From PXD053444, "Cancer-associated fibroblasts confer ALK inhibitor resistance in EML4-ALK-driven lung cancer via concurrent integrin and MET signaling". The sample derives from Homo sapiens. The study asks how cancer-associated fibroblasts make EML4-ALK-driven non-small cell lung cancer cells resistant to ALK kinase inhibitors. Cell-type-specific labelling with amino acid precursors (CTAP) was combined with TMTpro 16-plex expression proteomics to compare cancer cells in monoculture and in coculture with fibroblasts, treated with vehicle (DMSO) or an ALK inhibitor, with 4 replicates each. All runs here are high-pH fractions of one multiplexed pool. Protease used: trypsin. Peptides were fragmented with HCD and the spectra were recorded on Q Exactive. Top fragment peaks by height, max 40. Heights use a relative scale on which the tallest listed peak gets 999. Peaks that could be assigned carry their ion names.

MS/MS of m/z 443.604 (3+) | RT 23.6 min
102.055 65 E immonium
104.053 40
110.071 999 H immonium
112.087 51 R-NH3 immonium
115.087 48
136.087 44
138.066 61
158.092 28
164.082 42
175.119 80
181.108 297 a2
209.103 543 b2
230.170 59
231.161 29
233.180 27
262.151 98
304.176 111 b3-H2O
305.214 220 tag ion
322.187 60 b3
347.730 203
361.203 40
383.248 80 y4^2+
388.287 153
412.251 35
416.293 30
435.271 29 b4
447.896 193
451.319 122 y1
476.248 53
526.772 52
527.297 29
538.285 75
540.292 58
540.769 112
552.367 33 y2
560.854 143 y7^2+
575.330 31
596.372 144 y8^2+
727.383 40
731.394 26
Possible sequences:
#1 HALLEGRTK[+304.2071] (firm, 99%)
Modified residues: a TMTpro tag on K9
Molecular formula: C52[13C]7H102N16[15N]2O16
Theoretical neutral mass: 1327.7897 Da
Backbone bonds with an ion: 7 of 8
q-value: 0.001
Organism: Homo sapiens
Measured neutral mass: 1327.790 Da
Order taken from the database: G6-R7